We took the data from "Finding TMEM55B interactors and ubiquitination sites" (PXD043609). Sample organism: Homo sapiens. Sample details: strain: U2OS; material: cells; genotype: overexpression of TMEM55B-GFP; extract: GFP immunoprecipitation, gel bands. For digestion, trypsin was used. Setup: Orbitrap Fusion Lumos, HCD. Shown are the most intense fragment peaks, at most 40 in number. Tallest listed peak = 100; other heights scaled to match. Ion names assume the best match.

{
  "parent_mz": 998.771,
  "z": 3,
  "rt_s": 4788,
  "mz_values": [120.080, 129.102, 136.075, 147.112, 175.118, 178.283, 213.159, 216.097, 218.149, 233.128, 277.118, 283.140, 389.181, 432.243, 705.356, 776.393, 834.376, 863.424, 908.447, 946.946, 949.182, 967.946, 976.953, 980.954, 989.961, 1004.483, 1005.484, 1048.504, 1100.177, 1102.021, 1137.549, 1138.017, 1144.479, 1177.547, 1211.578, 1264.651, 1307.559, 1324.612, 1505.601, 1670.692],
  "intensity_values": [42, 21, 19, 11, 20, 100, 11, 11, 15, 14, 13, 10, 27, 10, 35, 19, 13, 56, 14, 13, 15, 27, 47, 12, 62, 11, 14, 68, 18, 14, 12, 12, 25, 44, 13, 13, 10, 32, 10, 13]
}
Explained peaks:
y1	147.112
y2	218.149
y4	432.243
y6	705.356
y7	776.393
y8	863.424
y10	1048.504
y11	1177.547
y12	1324.612
b10	1144.479
b14	1670.692
y1-H2O	129.102
b13-H2O	1505.601
int. QS	216.097
int. FE	277.118
immonium F	120.080
immonium Y	136.075
Peptide: TSDSYGFKEEYESFFEGQSASWDVAK, 90%
PTMs: none; Monoisotopic mass: 2993.2879 Da; Share of listed intensity explained: 47%; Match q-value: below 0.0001; Protein: Receptor-type tyrosine-protein phosphatase kappa (PTPRK, Q15262); Precursor neutral mass: 2993.291 Da; Residues whose order the peaks leave open: T1-E10, Y11-F14, G17-Q18, S21-W22, D23-V24